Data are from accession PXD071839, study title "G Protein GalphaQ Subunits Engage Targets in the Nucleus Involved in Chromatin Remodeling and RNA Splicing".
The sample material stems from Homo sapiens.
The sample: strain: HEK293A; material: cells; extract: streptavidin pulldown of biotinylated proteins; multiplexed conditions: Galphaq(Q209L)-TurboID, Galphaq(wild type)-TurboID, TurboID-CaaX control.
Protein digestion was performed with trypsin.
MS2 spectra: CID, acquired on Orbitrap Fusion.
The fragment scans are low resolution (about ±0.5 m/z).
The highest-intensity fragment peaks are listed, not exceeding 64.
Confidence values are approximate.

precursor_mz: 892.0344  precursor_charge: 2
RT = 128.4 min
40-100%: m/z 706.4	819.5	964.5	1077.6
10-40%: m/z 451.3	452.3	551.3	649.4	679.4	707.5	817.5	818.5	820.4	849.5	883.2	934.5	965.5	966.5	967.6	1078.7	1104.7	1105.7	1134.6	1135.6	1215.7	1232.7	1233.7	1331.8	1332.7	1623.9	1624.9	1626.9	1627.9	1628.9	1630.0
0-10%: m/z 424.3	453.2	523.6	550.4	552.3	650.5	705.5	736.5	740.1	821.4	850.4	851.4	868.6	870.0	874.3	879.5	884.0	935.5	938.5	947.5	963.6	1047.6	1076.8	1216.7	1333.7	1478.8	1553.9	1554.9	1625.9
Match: (+304.21)-FVQGLDIGPTK(+304.21), probability 99%
Modifications: a TMTpro tag on the N-terminus and a TMTpro tag on K11; Error: +0.3 ppm; Protein: Integrin alpha-2 (ITGA2, P17301); Species: Homo sapiens; Residues the ladder does not order: none
Fragment ions: 451.3: y1, 552.3: y2, 649.4: y3, 706.4: y4, 819.5: y5, 934.5: y6, 1047.6: y7, 1104.7: y8, 1232.7: y9, 1331.8: y10, 452.3: b1, 551.3: b2, 679.4: b3, 736.5: b4, 849.5: b5, 964.5: b6, 1077.6: b7, 1134.6: b8, 1332.7: b10, 1215.7: y9-17, 947.5: b6-17, 424.3: a1, 883.2: p-18(2+), 453.2: b1 M+1, 650.5: y3 M+1, 707.5: y4 M+1, 820.4: y5 M+1, 850.4: b5 M+1, 935.5: y6 M+1, 965.5: b6 M+1, 1078.7: b7 M+1, 1105.7: y8 M+1, 1135.6: b8 M+1, 1216.7: y9-17 M+1, 1333.7: b10 M+1